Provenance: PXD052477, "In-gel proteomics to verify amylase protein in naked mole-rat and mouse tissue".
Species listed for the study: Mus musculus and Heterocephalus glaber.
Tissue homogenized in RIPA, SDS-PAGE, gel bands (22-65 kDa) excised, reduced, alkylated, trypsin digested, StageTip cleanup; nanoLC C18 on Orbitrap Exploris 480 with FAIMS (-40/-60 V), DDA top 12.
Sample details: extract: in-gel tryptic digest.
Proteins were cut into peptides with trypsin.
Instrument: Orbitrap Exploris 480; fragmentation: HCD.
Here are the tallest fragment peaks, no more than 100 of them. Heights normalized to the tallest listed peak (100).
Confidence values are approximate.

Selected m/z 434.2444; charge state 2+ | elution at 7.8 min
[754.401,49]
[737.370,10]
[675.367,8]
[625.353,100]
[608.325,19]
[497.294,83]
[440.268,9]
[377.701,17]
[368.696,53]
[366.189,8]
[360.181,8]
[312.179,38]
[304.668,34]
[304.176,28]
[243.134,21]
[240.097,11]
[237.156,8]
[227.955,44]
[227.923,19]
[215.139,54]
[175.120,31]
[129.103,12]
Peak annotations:
175.120 y1
312.179 y2
440.268 y3
497.294 y4
625.353 y5
754.401 y6
377.701 y6^2+
243.134 b2
608.325 y5-NH3
304.668 y5-NH3^2+
737.370 y6-NH3
368.696 y6-H2O^2+
215.139 a2
First choice: LEQGKHR
P(correct): 99%
Formula: C36H62N14O11 | Mass error: +2.3 ppm | Bond coverage: 6 of 6 | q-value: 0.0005 | Organism: Heterocephalus glaber | Cleavage: one end was not made by the enzyme | Order not shown by the fragments: none